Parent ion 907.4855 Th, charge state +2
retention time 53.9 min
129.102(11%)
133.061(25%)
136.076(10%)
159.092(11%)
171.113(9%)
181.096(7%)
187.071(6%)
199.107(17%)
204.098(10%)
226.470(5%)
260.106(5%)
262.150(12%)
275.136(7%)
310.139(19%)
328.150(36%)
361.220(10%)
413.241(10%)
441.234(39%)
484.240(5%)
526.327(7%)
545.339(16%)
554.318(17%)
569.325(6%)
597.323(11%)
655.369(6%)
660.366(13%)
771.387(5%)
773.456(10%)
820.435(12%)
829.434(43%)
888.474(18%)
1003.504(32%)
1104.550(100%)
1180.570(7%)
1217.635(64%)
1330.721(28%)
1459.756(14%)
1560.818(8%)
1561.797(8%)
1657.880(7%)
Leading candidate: GVPTELLTDDIDALVSR - 99%
Precursor mass error: +5.3 ppm
Cleavages seen: 13 of 16
Observed mass: 1812.956 Da
Residues whose order the peaks leave open: G1-V2, A13-L14, S16-R17
Ions assigned: y2 at 262.150; y3 at 361.220; y5 at 545.339; y6 at 660.366; y7 at 773.456; y8 at 888.474; y9 at 1003.504; y10 at 1104.550; y11 at 1217.635; y12 at 1330.721; y13 at 1459.756; y14 at 1560.818; y15²⁺ at 829.434; b5 at 484.240; b6 at 597.323; y15-H2O²⁺ at 820.435; a2 at 129.102; a6 at 569.325; PT-CO internal at 171.113; PT-H2O internal at 181.096; DA internal at 187.071; PT internal at 199.107; PTE-H2O internal at 310.139; PTE internal at 328.150; IDAL internal at 413.241; PTEL internal at 441.234; PTELL internal at 554.318; PTELLT internal at 655.369

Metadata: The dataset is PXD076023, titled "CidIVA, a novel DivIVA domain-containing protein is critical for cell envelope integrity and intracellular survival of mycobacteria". Experimental condition: organism: Mycobacterium smegmatis; material: cell lysate immunoprecipitate; treatment: anti-FLAG pull-down; time: 12 h growth. Cleavage enzyme: trypsin. Fragmentation by HCD; spectra measured on orbitrap.